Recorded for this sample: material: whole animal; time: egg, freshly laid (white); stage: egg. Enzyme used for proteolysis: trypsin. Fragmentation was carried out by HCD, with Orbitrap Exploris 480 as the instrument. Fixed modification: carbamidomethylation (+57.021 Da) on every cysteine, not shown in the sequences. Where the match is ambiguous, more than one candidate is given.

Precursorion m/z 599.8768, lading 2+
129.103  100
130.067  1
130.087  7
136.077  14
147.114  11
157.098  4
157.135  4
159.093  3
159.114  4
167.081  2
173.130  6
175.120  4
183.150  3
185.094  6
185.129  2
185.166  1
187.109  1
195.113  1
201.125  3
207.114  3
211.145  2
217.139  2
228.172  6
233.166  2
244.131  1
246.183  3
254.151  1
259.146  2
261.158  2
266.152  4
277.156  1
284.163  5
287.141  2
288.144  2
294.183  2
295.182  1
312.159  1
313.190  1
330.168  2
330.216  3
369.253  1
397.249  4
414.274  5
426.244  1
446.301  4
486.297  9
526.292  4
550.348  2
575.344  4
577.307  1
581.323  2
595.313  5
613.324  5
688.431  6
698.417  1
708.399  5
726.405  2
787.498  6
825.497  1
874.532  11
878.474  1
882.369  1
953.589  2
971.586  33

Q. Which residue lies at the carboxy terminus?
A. Lysine, K.

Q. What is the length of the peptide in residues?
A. 11 residues long.

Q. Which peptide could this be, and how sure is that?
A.
1. VKPSVIESIVK (99%)

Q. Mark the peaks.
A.
  129.103 y1-H2O
  130.087 y1-NH3
  147.114 y1
  211.145 b2-NH3
  228.172 b2
  246.183 y2
  266.152 internal PSV-H2O
  284.163 internal PSV
  312.159 internal IES-H2O
  313.190 internal KPS
  330.168 internal IES
  397.249 internal PSVI
  446.301 y4
  486.297 y9++
  526.292 internal PSVIE
  550.348 y10++
  575.344 y5
  613.324 internal PSVIES
  688.431 y6
  787.498 y7
  874.532 y8
  971.586 y9

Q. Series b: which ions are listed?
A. b2.